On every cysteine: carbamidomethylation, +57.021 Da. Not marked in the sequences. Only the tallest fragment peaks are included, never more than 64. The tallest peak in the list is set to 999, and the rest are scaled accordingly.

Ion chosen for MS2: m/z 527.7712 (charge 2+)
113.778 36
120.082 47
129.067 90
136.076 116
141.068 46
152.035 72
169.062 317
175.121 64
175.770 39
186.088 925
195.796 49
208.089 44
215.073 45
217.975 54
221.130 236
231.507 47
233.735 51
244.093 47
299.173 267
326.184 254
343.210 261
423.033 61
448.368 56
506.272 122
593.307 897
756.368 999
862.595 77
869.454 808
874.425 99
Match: GQLYSYPAR [0.99]
Chemical formula: C48H71N13O14; Theoretical neutral mass: 1053.5243 Da; Mass error: +3.3 ppm; Matched intensity: 81%; Protein: Zinc finger protein ubi-d4 (DPF2, Q92785); Protein's organism: Homo sapiens; Residues whose order the peaks leave open: G1-Q2, P7-A8
Labelled peaks:
113.778 36 unassigned
120.082 47 unassigned
129.067 90 unassigned
136.076 116 immonium Y
141.068 46 unassigned
152.035 72 unassigned
169.062 317 b2-NH3
175.121 64 y1
175.770 39 unassigned
186.088 925 b2
195.796 49 unassigned
208.089 44 unassigned
215.073 45 unassigned
217.975 54 unassigned
221.130 236 unassigned
231.507 47 unassigned
233.735 51 unassigned
244.093 47 unassigned
299.173 267 b3
326.184 254 y3-NH3
343.210 261 y3
423.033 61 unassigned
448.368 56 unassigned
506.272 122 y4
593.307 897 y5
756.368 999 y6
862.595 77 unassigned
869.454 808 y7
874.425 99 unassigned

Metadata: This sample is of Homo sapiens origin. The fragments were produced by HCD.